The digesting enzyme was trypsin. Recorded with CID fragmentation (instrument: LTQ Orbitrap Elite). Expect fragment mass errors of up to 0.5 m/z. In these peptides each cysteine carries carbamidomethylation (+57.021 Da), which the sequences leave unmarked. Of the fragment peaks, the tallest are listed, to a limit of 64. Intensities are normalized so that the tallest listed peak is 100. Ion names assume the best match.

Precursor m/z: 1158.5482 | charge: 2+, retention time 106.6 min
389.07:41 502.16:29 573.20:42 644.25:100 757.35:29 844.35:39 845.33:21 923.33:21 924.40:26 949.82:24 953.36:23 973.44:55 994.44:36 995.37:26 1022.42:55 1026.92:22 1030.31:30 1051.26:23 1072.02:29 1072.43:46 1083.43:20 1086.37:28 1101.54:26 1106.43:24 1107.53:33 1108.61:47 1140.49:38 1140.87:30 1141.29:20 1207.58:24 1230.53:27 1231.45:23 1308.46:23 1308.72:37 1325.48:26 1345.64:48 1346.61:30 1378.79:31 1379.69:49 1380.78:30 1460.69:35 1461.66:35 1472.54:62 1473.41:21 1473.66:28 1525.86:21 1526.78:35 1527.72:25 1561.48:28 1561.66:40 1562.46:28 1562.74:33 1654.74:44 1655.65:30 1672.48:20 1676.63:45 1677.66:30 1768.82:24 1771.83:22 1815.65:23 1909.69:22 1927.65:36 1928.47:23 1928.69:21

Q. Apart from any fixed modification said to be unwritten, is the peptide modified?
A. No modifications to list.

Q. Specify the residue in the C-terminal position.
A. Arginine, symbol R.

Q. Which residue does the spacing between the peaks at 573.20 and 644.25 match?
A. Gap 71.05: alanine (A), residue mass 71.04.

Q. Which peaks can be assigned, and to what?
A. y3 at 389.07, y4 at 502.16, y5 at 573.20, y6 at 644.25, y7 at 757.35, y8 at 844.35, y8 isotope at 845.33, b8-H2O at 953.36, y9 at 973.44, y18 2+ at 1051.26, y10-H2O at 1083.43, b9 at 1086.37, y10 at 1101.54, y11 at 1230.53, y11 isotope at 1231.45, y12 at 1345.64, y12 isotope at 1346.61, y13 at 1460.69, y13 isotope at 1461.66, b12 at 1472.54, b12 isotope at 1473.41, y14 at 1561.66, b14 at 1672.48, y15 at 1676.63, y15 isotope at 1677.66, b17-H2O at 1909.69, b17 at 1927.65, b17 isotope at 1928.47

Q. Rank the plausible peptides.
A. LTYDFDTDDEQESIAALLTR 0.99

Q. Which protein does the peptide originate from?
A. Multidrug ABC transporter ATP-binding protein (A4U53_08020, A0A179BBG4, Rhizobium leguminosarum), residues 259 to 278; number of other genes with the same peptide: 1.

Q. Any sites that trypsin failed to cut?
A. No missed sites.

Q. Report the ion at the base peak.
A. m/z 644.25 corresponds to y6, i.e. the last 6 residues (AALLTR), charge 1+.

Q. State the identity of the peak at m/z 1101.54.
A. m/z 1101.54, ion y10, the last 10 residues (QESIAALLTR), charge 1+.